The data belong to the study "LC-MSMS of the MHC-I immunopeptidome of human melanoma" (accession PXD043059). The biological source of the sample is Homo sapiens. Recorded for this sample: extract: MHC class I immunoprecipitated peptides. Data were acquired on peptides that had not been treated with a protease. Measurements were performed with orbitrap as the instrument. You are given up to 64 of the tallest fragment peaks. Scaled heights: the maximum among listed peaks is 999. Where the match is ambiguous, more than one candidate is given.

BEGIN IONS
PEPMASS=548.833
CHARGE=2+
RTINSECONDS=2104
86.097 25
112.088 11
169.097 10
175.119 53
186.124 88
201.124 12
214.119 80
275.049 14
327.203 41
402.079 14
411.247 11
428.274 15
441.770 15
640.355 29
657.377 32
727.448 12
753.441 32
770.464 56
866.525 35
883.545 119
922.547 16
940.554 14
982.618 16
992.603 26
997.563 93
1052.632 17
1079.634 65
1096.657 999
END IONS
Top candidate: NVIITQPRR (confidence 99%)
Theoretical neutral mass: 1095.6513 Da; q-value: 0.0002; Protein: ATP-dependent RNA helicase DHX30 (DHX30, Q7L2E3)
Annotation: y1 175.119 | y3 428.274 | y5 657.377 | y6 770.464 | y7 883.545 | y8 982.618 | b2 214.119 | b3 327.203 | b8 922.547 | y3-NH3 411.247 | y5-NH3 640.355 | y6-NH3 753.441 | y7-NH3 866.525 | a2 186.124 | parent 1096.657 | imm. L/I 86.097 | imm. R-NH3 112.088